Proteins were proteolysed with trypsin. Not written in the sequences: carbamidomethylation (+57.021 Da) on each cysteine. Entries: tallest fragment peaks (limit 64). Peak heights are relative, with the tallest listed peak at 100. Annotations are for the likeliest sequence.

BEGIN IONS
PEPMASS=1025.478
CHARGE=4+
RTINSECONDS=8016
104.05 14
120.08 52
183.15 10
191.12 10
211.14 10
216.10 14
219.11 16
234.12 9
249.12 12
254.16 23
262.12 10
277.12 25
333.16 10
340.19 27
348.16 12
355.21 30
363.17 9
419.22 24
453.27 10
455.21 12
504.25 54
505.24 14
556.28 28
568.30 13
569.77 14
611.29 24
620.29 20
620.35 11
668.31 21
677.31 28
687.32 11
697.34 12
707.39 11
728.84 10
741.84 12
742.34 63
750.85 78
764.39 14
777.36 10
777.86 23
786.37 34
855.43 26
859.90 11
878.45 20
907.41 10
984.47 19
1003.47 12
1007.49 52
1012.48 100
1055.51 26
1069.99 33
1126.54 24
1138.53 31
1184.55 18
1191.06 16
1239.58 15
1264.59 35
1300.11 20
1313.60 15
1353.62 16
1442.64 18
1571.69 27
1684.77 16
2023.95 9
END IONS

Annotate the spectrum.
| m/z | ion |
|---|---|
| 1012.48 | y19++ |
| 750.85 | b14++ |
| 742.34 | y8 |
| 504.25 | b10++ |
| 120.08 | imm(F) |
| 1007.49 | b10 |
| 786.37 | b15++ |
| 1069.99 | y20++ |
| 1138.53 | b11 |
| 355.21 | b3 |
| 677.31 | b13++ |
| 556.28 | y6 |
| 340.19 | internal-PLE |
| 1571.69 | y15 |
| 1055.51 | y11 |
| 855.43 | y9 |
| 277.12 | internal-FE |
| 419.22 | y5 |
| 611.29 | b12-H2O++ |
| 1126.54 | y21++ |
| 254.16 | b2 |
| 777.86 | b15-NH3++ |
| 878.45 | b9 |
| 1300.11 | y24++ |
| 620.29 | b12++ |
| 984.47 | y10 |
| 1442.64 | y14 |
| 1184.55 | y12 |
| 1353.62 | b13 |
| 1191.06 | y22++ |
| 1684.77 | y16 |
| 219.11 | internal-FA |
| 1313.60 | y13 |
| 1239.58 | b12 |
| 569.77 | b11++ |
| 104.05 | imm(M) |
| 216.10 | internal-TN |
| 455.21 | internal-ELDP |
| 348.16 | internal-AFE |
| 741.84 | b14-H2O++ |
| 1003.47 | y19-H2O++ |
| 249.12 | internal-FE-CO |
| 620.35 | b6 |
| 707.39 | b7 |
| 859.90 | b16++ |
| 211.14 | internal-PL |
| 262.12 | internal-NF |
| 777.36 | b15-H2O++ |
| 333.16 | internal-NFA |
| 453.27 | internal-PLEL |
| 183.15 | internal-PL-CO |
| 191.12 | internal-FA-CO |
| 907.41 | y17++ |
| 363.17 | y8-NH3++ |
| 2023.95 | y19 |
| 234.12 | internal-NF-CO |

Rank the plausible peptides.
1) RPTPPASGNEMTNFAFELDPLELEEEEAELGEHGGSAK (99%)